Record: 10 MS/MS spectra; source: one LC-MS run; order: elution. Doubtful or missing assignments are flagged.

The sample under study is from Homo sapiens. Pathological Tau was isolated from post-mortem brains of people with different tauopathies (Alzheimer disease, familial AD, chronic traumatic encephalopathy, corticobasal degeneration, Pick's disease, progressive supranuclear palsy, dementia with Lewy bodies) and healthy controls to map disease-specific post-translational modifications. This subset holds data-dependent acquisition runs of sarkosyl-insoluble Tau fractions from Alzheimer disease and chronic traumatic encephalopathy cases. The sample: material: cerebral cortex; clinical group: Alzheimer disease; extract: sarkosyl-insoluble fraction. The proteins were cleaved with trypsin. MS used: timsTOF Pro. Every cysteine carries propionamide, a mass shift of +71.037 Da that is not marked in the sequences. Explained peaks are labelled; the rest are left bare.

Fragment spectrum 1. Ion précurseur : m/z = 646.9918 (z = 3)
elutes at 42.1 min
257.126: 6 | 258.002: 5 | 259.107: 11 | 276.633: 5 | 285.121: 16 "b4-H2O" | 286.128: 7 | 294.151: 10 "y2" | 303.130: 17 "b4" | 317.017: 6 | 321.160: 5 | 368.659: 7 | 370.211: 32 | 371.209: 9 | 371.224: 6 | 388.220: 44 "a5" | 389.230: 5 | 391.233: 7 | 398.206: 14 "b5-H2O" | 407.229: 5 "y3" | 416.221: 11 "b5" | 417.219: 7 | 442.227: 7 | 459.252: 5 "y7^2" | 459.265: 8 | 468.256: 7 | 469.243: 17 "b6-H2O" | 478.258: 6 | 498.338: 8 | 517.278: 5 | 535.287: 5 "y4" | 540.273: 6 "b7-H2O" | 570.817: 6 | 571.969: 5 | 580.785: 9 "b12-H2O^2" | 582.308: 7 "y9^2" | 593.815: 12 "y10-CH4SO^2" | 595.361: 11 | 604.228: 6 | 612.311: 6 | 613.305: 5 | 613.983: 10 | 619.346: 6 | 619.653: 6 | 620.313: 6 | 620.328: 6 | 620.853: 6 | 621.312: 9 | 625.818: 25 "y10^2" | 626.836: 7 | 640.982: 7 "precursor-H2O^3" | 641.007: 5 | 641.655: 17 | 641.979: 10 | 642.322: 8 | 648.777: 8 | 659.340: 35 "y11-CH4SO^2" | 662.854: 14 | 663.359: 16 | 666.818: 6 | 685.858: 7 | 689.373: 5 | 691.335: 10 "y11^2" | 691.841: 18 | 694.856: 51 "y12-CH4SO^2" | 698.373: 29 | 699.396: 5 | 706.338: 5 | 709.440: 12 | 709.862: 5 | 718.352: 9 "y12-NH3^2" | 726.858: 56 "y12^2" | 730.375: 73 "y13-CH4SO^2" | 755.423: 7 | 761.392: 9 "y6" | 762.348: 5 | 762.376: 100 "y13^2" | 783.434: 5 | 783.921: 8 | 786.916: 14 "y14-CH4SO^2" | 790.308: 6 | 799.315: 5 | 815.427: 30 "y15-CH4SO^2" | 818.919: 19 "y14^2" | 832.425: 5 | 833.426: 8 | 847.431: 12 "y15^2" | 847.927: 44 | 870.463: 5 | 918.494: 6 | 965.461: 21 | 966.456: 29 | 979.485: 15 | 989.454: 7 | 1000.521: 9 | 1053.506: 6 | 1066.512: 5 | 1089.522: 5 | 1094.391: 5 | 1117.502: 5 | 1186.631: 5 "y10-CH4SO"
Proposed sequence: SGTGIAAMSVM[+15.9949]RPEQIM[+15.9949]K, secure, 98%
Share of listed intensity explained: 50%
Cleavages seen: 12 of 17
From protein: V-type proton ATPase 16 kDa proteolipid subunit c (ATP6V0C, P27449)
Protein's organism: Homo sapiens
Measured neutral mass: 1937.954 Da

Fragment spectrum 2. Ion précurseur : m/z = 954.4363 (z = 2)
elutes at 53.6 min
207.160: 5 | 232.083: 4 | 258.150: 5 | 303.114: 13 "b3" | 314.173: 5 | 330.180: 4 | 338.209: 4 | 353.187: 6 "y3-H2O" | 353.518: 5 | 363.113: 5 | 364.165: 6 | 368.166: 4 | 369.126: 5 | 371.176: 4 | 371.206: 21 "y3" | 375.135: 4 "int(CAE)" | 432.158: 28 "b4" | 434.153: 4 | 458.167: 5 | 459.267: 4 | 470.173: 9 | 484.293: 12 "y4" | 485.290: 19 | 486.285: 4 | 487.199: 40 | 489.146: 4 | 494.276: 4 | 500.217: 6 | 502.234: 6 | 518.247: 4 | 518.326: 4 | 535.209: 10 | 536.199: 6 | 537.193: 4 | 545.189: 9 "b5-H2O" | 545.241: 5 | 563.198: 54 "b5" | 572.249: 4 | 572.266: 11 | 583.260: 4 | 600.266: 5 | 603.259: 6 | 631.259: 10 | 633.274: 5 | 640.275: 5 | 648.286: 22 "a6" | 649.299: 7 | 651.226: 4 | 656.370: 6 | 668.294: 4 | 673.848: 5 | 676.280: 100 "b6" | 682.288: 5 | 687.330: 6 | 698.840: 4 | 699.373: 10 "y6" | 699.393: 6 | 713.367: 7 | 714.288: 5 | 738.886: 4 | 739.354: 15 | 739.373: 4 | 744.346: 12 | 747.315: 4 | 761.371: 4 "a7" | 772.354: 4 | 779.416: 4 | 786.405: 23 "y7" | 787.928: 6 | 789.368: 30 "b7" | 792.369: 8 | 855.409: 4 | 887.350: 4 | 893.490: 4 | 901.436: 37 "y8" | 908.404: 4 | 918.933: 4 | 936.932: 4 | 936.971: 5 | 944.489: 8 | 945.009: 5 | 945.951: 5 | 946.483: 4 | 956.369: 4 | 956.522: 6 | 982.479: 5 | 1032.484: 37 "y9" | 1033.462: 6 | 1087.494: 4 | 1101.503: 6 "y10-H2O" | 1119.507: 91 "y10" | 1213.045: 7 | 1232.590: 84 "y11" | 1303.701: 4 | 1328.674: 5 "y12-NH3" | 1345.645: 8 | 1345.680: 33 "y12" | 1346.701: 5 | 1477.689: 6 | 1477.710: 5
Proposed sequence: GCAEMIISMDSSQIHSK, secure, 99%
Share of listed intensity explained: 57%
Cleavages seen: 11 of 16
From protein: 85/88 kDa calcium-independent phospholipase A2 (PLA2G6, O60733)
Protein's organism: Homo sapiens
Measured neutral mass: 1906.858 Da

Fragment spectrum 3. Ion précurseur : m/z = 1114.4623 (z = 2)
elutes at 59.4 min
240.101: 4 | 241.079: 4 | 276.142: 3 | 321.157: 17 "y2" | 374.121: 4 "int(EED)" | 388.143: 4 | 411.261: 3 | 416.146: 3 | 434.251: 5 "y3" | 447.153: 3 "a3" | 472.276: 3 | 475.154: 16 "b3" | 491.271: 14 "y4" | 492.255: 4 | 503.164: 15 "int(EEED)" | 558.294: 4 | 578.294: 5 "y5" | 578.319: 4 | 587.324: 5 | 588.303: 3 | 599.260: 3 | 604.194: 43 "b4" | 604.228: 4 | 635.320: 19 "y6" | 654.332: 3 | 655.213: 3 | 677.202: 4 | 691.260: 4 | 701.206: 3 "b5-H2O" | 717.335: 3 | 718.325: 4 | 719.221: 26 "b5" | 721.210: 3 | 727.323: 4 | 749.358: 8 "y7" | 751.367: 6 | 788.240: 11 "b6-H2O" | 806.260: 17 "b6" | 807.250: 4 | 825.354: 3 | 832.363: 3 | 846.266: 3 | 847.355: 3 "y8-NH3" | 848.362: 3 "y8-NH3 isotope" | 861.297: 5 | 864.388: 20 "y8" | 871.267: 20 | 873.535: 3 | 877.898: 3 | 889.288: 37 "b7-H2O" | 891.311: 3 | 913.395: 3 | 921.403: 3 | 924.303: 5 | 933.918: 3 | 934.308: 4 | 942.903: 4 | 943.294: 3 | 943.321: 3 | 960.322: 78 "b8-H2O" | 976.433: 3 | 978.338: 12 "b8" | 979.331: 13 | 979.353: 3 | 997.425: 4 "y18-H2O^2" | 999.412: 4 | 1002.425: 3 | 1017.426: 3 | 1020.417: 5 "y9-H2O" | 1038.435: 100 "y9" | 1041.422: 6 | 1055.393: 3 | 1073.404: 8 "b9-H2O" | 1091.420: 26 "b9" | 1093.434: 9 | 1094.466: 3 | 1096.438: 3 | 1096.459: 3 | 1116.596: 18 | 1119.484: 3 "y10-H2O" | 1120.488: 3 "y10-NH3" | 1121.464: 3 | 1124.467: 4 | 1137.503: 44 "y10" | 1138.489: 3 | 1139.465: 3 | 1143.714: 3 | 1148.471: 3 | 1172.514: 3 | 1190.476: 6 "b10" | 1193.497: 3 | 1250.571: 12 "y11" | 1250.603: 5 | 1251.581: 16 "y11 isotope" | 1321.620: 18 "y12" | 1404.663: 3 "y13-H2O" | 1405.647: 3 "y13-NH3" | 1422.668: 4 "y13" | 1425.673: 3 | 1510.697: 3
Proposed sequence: [+42.0106]-CEEEDSTALVCDNGSGLCK, secure, 99%
Share of listed intensity explained: 70%
Cleavages seen: 15 of 18
From protein: Actin, aortic smooth muscle (ACTA2, P62736)
Protein's organism: Homo sapiens
Measured neutral mass: 2226.910 Da

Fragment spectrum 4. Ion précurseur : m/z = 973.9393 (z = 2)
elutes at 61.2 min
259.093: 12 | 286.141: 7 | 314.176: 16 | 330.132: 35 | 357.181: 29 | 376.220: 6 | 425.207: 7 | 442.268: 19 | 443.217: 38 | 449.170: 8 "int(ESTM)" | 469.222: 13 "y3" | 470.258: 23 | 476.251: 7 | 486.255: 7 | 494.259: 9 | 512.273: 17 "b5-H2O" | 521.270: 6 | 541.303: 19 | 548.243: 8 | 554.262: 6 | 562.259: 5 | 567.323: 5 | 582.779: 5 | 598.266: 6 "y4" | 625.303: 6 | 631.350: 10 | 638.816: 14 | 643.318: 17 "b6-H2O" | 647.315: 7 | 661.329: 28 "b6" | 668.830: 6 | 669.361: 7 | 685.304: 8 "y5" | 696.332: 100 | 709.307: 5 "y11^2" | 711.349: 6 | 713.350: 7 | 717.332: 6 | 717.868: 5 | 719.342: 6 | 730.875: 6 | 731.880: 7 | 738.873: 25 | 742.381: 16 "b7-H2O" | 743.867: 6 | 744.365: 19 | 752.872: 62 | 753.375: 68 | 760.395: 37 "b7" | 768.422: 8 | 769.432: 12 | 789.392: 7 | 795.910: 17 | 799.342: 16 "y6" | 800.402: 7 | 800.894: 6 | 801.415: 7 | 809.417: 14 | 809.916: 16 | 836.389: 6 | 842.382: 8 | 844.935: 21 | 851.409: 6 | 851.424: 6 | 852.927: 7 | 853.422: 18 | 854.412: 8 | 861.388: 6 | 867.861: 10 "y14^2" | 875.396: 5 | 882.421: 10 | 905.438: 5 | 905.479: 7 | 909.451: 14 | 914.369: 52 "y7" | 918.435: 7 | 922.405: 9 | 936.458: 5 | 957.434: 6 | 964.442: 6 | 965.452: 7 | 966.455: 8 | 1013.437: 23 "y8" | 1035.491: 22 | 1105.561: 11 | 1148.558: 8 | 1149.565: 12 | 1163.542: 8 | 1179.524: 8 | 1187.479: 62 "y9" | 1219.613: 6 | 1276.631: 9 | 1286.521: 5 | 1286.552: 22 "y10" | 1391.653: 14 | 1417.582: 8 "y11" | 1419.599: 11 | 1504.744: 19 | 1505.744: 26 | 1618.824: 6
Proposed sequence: VLESTMVCVDNSEYMR, secure, 99%
Share of listed intensity explained: 24%
Cleavages seen: 10 of 15
From protein: 26S proteasome non-ATPase regulatory subunit 4 (PSMD4, P55036)
Protein's organism: Homo sapiens
Measured neutral mass: 1945.864 Da

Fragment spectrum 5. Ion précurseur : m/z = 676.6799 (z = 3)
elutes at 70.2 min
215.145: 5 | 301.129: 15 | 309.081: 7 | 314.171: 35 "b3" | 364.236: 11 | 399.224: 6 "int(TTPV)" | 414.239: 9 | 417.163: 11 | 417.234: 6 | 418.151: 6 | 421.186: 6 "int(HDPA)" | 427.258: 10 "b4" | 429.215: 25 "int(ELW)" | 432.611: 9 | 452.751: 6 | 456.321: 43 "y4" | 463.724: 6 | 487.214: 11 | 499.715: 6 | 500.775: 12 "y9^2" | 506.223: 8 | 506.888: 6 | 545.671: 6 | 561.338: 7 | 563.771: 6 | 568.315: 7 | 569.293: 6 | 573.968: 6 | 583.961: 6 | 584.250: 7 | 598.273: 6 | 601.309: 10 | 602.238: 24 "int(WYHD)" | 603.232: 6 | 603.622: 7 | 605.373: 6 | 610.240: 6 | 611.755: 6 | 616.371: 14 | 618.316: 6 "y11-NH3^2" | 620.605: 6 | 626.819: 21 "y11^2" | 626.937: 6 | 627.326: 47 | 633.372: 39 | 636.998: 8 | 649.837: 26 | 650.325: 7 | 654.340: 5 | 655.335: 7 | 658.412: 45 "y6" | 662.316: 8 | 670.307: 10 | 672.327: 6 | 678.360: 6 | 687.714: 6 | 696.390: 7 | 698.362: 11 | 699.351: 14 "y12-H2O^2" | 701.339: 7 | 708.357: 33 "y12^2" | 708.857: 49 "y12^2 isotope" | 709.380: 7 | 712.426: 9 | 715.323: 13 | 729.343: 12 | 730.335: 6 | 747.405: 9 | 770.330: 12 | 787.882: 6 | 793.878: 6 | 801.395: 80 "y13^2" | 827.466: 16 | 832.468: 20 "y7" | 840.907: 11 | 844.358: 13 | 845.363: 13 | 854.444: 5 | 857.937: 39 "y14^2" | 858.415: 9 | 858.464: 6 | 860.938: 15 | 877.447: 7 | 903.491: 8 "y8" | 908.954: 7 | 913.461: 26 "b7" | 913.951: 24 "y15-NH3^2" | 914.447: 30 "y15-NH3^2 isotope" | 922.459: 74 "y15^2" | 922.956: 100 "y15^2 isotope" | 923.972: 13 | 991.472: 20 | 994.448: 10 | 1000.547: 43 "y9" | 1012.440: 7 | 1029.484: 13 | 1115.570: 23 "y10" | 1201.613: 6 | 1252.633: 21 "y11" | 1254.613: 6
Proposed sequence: AIELWYHDPACTTPVLK, secure, 99%
Share of listed intensity explained: 54%
Cleavages seen: 11 of 16
From protein: Exportin-7 (XPO7, Q9UIA9)
Protein's organism: Homo sapiens
Measured neutral mass: 2027.018 Da

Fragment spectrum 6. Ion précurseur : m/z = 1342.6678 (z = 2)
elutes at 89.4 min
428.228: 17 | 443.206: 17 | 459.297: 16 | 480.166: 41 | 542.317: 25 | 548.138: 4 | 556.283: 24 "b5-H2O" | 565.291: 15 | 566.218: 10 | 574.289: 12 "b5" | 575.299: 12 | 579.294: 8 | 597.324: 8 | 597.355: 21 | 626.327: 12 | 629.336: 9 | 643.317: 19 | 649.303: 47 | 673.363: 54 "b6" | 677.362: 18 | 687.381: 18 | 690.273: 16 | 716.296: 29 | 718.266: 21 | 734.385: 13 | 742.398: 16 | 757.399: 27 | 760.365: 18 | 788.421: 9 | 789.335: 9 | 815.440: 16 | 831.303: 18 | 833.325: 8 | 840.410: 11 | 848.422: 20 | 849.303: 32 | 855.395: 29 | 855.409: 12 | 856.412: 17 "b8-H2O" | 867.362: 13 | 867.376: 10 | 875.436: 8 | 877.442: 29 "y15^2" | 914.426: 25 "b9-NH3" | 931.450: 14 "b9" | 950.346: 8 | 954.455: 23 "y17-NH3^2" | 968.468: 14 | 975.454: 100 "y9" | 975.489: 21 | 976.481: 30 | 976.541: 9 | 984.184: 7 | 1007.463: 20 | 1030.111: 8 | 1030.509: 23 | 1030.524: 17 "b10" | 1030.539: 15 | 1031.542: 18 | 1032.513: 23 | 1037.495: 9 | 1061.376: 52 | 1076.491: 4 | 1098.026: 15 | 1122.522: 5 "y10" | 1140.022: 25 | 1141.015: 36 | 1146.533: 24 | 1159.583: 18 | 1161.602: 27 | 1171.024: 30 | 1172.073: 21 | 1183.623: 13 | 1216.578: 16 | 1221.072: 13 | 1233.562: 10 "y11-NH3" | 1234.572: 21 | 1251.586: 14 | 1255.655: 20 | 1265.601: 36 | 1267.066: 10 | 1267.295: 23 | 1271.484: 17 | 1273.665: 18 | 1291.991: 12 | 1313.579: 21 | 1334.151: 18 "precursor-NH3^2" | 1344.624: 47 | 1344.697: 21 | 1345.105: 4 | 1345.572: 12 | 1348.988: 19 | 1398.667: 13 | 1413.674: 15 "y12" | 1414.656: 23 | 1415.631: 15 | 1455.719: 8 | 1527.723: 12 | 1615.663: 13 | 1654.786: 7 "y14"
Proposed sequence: LMSELVSNGVQIYQFPTDDDTIAK, probable, 90%
Share of listed intensity explained: 19%
Cleavages seen: 7 of 23
From protein: Septin-10 (SEPTIN10, Q9P0V9)
Protein's organism: Homo sapiens
Measured neutral mass: 2683.321 Da

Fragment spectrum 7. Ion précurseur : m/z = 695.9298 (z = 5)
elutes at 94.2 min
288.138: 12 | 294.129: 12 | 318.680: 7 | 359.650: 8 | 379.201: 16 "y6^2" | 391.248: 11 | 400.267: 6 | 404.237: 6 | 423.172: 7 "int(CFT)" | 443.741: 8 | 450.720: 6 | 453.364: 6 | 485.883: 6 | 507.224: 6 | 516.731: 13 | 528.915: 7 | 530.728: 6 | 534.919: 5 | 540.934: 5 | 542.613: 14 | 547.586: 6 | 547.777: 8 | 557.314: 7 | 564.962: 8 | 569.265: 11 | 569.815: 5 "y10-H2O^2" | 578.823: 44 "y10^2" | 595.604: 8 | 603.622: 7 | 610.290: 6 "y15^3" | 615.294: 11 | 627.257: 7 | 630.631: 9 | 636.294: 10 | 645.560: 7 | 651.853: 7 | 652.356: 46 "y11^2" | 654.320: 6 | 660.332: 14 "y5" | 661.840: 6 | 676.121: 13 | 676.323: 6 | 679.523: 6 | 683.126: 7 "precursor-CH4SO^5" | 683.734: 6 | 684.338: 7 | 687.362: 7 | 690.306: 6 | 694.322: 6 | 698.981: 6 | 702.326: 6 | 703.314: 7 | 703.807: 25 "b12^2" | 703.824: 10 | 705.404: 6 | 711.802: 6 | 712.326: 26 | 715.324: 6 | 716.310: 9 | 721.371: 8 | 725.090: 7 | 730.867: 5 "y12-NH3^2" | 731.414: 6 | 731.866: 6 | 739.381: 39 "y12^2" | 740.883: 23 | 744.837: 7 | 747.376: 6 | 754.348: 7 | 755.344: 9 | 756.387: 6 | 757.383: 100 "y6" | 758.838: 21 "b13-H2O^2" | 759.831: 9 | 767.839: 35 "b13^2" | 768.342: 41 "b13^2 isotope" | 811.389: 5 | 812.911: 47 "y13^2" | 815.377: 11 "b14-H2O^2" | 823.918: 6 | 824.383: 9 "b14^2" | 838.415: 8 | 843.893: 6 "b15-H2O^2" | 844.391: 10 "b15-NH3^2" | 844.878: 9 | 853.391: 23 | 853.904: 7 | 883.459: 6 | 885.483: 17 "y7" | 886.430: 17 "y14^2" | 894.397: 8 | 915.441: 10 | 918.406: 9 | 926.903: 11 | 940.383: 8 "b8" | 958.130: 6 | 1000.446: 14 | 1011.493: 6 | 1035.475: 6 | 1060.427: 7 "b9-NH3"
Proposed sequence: EGSTHNWQHITDQIGM[+15.9949]FCFTGLKPEQVER, probable, 90%
Share of listed intensity explained: 47%
Cleavages seen: 12 of 28
From protein: Aspartate aminotransferase, mitochondrial (GOT2, P00505)
Protein's organism: Homo sapiens
Measured neutral mass: 3474.613 Da

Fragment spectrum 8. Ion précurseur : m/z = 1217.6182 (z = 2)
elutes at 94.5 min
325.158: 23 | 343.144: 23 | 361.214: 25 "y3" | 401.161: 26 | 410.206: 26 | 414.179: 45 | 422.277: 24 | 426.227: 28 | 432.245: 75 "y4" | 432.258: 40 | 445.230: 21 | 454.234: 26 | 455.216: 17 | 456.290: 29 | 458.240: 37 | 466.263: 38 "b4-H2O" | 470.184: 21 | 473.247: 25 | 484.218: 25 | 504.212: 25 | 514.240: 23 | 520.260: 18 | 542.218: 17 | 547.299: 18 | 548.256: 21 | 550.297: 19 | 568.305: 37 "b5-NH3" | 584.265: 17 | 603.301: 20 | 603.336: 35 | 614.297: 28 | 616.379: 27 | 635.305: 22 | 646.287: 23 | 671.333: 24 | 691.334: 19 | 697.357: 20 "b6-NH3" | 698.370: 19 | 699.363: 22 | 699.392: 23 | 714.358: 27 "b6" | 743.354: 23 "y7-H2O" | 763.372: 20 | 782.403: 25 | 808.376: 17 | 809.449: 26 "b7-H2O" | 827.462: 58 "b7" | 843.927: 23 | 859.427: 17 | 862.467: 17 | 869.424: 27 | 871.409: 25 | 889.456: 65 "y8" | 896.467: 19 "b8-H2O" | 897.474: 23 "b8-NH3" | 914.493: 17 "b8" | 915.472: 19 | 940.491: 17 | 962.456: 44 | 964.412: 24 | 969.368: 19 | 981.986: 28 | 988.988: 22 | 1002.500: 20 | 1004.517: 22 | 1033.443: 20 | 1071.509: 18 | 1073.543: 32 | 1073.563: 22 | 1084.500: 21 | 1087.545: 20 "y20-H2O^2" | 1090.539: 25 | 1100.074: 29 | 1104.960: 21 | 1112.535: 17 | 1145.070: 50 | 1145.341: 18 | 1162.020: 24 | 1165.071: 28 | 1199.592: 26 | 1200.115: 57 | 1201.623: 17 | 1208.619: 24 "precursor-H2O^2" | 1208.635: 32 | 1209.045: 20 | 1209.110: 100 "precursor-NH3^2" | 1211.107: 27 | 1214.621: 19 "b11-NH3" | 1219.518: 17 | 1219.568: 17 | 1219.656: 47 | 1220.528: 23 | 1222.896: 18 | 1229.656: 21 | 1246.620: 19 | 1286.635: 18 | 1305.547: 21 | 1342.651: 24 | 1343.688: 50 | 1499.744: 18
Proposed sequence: ELLQTELSGFLDAQKDVDAVDK, probable, 90%
Share of listed intensity explained: 23%
Cleavages seen: 6 of 21
From protein: Protein S100-A1 (S100A1, P23297)
Protein's organism: Homo sapiens
Measured neutral mass: 2433.222 Da

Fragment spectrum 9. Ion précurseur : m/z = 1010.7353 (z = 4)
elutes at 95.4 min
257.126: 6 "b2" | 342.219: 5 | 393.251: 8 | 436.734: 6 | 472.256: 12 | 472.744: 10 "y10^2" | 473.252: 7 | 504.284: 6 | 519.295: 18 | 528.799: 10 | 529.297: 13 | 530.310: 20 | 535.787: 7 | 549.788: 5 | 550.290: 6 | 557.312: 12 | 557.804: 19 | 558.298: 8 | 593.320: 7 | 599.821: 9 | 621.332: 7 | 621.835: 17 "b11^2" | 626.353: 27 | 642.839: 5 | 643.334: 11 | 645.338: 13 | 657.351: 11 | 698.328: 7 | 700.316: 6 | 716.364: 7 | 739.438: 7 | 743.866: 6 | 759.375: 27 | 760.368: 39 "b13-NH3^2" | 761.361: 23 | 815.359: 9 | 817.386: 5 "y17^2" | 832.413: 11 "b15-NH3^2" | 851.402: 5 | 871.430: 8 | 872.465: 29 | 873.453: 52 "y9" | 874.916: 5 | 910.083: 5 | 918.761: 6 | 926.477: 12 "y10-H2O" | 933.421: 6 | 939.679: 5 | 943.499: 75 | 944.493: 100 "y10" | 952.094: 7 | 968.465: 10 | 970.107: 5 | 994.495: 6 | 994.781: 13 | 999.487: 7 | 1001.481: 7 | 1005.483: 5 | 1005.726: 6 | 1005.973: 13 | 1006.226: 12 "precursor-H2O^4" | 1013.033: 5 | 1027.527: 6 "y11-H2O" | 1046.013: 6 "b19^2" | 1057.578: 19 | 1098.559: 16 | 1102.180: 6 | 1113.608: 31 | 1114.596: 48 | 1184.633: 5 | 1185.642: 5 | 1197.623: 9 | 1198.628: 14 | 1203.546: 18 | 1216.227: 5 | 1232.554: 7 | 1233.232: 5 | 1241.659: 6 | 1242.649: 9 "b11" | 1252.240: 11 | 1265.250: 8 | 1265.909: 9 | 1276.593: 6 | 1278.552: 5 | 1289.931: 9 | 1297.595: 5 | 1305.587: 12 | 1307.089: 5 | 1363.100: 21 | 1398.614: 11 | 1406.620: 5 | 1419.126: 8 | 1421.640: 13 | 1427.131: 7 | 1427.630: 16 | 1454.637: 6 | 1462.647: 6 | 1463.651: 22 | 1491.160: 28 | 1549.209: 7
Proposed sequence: QQEILTKSGAWFFGSGPQQTSQDGTLSDTATGAGSEVPR, uncertain, 60%
Measured neutral mass: 4038.912 Da

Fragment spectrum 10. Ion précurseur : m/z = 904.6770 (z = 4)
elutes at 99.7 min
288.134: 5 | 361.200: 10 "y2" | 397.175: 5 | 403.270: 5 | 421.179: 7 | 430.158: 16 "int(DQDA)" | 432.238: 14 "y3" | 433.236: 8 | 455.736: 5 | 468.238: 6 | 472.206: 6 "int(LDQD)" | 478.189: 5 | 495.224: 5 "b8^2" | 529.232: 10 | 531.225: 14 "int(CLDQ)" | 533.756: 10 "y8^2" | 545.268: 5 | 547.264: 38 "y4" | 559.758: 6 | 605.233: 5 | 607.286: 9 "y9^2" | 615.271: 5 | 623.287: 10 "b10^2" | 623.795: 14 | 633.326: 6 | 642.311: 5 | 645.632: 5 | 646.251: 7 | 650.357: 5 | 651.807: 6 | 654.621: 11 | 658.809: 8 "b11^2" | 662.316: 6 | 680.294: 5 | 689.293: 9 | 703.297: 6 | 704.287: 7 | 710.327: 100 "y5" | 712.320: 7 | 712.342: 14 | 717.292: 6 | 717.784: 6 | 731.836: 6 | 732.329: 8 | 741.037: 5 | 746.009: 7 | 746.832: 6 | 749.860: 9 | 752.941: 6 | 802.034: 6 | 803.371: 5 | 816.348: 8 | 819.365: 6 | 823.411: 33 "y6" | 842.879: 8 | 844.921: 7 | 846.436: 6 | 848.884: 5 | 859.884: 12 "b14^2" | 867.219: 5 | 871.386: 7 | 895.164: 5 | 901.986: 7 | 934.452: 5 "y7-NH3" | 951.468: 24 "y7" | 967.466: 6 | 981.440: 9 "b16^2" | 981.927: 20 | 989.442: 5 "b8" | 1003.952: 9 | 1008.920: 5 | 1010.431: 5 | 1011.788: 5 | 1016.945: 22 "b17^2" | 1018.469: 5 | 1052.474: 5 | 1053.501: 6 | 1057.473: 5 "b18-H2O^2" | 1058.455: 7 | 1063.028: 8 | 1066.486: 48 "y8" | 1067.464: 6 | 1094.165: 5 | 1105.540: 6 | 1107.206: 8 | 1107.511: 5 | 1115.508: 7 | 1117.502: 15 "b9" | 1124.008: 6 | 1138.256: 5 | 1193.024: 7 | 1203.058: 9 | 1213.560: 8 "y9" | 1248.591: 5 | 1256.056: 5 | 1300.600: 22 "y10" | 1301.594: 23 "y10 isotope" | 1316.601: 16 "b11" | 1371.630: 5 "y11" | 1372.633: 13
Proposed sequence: YNLNFHEAQQACLDQDAVIASFDQLYDAWR, secure, 99%
Share of listed intensity explained: 50%
Cleavages seen: 17 of 29
From protein: Hyaluronan and proteoglycan link protein 1 (HAPLN1, P10915)
Protein's organism: Homo sapiens
Measured neutral mass: 3614.679 Da